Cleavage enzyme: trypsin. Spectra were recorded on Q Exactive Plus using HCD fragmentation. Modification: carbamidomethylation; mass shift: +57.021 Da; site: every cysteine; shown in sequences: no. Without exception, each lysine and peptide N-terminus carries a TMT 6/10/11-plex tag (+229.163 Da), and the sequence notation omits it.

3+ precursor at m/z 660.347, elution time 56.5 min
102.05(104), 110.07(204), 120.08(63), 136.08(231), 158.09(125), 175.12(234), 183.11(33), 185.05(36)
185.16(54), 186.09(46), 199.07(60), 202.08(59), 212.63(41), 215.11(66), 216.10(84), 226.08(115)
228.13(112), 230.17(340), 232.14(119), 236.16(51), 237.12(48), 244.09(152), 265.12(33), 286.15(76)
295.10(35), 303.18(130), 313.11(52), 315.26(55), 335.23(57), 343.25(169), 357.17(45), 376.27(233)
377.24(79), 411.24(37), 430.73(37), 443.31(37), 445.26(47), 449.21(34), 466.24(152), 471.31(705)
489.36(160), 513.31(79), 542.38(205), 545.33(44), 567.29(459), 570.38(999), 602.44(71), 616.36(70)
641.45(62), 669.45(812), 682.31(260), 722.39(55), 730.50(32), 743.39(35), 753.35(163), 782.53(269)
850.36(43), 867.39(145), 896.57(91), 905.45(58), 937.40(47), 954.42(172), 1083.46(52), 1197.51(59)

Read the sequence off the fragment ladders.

Precursor m/z 660.347 at 3+ works out to 1978.019 Da neutral mass.

y series, read from the C-terminus, starting from water plus a proton (19.018):
y1 175.12: +156.10 = R
y2 232.14: +57.02 = G
y3 303.18: +71.04 = A
y4 466.24: +163.06 = Y
y5 567.29: +101.05 = T
y6 682.31: +115.02 = D
y7 753.35: +71.04 = A
y8 867.39: +114.04 = N
y9 954.42: +87.03 = S
y10 1083.46: +129.04 = E
y11 1197.51: +114.05 = N
Final y -> MH+: 781.52 = a gap of unknown composition

The b ions, taken from the N-terminus, build up from a proton (1.007):
b1 343.25: +342.24 = L/I with the terminal +229.16
b2 471.31: +128.06 = Q
b3 570.38: +99.07 = V
b4 669.45: +99.07 = V
b5 782.53: +113.08 = L/I
b6 896.57: +114.04 = N

Spectrum assigned to LQVVLNESNADTYAGR (calc. 1978.032 Da). Telling L from I takes more than these masses.

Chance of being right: 99%
Peak assignments:
  175.12 y(1)
  232.14 y(2)
  303.18 y(3)
  466.24 y(4)
  567.29 y(5)
  682.31 y(6)
  753.35 y(7)
  867.39 y(8)
  954.42 y(9)
  1083.46 y(10)
  1197.51 y(11)
  343.25 b(1)
  471.31 b(2)
  570.38 b(3)
  669.45 b(4)
  782.53 b(5)
  896.57 b(6)
  158.09 y(1)-NH3
  215.11 y(2)-NH3
  286.15 y(3)-NH3
  449.21 y(4)-NH3
  850.36 y(8)-NH3
  937.40 y(9)-NH3
  315.26 a(1)
  443.31 a(2)
  542.38 a(3)
  641.45 a(4)
  186.09 int(NA)
  202.08 int(SN)
  216.10 int(NE-CO)
  226.08 int(NE-H2O)
  228.13 int(QV)
  237.12 int(TY-CO)
  244.09 int(NE)
  265.12 int(TY)
  357.17 int(LNE)
  102.05 imm(E)
  136.08 imm(Y)
  230.17 cleaved tag